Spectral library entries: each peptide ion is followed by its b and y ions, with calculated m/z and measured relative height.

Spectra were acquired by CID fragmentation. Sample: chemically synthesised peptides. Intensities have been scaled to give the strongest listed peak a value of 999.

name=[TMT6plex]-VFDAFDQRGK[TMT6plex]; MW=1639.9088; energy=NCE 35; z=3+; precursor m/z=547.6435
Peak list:
329.239 20 [b1]
359.232 999 [y4++]
376.276 10 [y1]
433.297 120 [y2]
476.307 10 [b2]
525.798 300 [y7++]
591.334 230 [b3]
604.817 20 [b8++]
656.846 60 [y9++]
662.371 30 [b4]
809.440 20 [b5]
924.466 420 [b6]
$$$$

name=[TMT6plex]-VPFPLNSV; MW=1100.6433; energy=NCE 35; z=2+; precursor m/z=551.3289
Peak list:
205.118 100 [y2]
319.161 100 [y3]
329.239 250 [b1]
529.298 999 [y5]
573.360 949 [b3]
773.419 250 [y7]
783.497 250 [b5]
897.540 250 [b6]
$$$$

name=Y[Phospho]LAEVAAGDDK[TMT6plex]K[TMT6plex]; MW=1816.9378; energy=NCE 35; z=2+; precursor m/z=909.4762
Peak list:
357.121 60 [b2]
376.276 230 [y1]
428.158 150 [b3]
546.327 190 [y6++]
557.201 60 [b4]
581.845 420 [y7++]
631.379 549 [y8++]
656.269 140 [b5]
695.901 120 [y9++]
721.842 70 [b11++]
727.306 110 [b6]
731.419 250 [y10++]
733.534 999 [y2]
787.961 70 [y11++]
798.343 150 [b7]
848.561 589 [y3]
855.365 190 [b8]
963.588 60 [y4]
970.392 100 [b9]
1020.609 300 [y5]
1085.419 160 [b10]
1091.646 220 [y6]
1162.683 250 [y7]
1261.752 60 [y8]
1390.794 10 [y9]
1442.677 100 [b11]
1461.831 20 [y10]
$$$$

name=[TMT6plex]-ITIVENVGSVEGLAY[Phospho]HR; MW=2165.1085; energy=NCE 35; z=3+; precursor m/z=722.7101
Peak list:
312.178 80 [y2]
313.626 60 [y4++]
343.254 170 [b1]
370.168 30 [y5++]
398.679 190 [y6++]
444.302 120 [b2]
463.200 150 [y7++]
512.734 140 [y8++]
555.208 490 [y3]
556.250 290 [y9++]
557.386 360 [b3]
584.761 450 [y10++]
626.245 709 [y4]
634.295 130 [y11++]
656.454 679 [b4]
691.317 400 [y12++]
739.329 250 [y5]
755.838 40 [y13++]
785.497 480 [b5]
796.350 999 [y6]
805.372 30 [y14++]
861.914 60 [y15++]
899.540 749 [b6]
912.438 90 [y16++]
925.393 450 [y7]
996.506 230 [b16++]
998.608 629 [b7]
1024.461 140 [y8]
1055.630 220 [b8]
1111.493 130 [y9]
1142.662 210 [b9]
1168.515 350 [y10]
1241.730 100 [b10]
1370.773 80 [b11]
1427.794 20 [b12]
$$$$

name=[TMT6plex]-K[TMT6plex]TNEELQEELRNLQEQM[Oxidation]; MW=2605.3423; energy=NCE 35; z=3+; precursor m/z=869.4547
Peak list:
466.284 59 [b4++]
530.806 176 [b5++]
587.428 235 [b1]
651.377 235 [b7++]
715.898 176 [b8++]
773.880 59 [y12++]
778.340 176 [y6]
780.419 176 [b9++]
802.519 59 [b3]
836.962 294 [b10++]
838.401 999 [y13++]
915.012 235 [b11++]
934.441 59 [y7]
972.034 176 [b12++]
1028.576 529 [b13++]
1047.525 59 [y8]
1092.605 940 [b14++]
1157.126 764 [b15++]
1221.156 353 [b16++]
$$$$

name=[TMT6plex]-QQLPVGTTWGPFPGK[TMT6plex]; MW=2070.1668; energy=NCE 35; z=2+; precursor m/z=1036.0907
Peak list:
358.229 170 [b1]
376.276 110 [y1]
433.297 20 [y2]
486.287 539 [b2]
530.350 719 [y3]
599.371 689 [b3]
677.418 50 [y4]
696.424 60 [b4]
736.909 40 [y12++]
774.471 300 [y5]
793.451 20 [y13++]
795.493 230 [b5]
831.493 629 [y6]
852.514 110 [b6]
953.562 160 [b7]
1017.572 250 [y7]
1054.609 110 [b8]
1118.620 190 [y8]
1219.667 90 [y9]
1240.689 190 [b9]
1276.689 310 [y10]
1297.710 190 [b10]
1375.757 40 [y11]
1472.810 999 [y12]
1541.831 280 [b12]
1585.894 100 [y13]
1695.906 40 [b14]
1713.953 70 [y14]
$$$$

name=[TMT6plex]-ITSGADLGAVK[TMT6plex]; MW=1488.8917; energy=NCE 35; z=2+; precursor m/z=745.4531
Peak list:
343.254 354 [b1]
358.747 43 [y5++]
376.276 623 [y1]
416.260 21 [y6++]
444.302 193 [b2]
475.344 226 [y2]
531.334 150 [b3]
546.381 118 [y3]
588.355 118 [b4]
603.403 354 [y4]
659.393 172 [b5]
716.487 999 [y5]
774.419 870 [b6]
831.514 140 [y6]
887.504 140 [b7]
902.551 54 [y7]
944.525 86 [b8]
959.572 86 [y8]
1015.562 140 [b9]
1046.604 140 [y9]
1114.631 118 [b10]
1147.652 258 [y10]
$$$$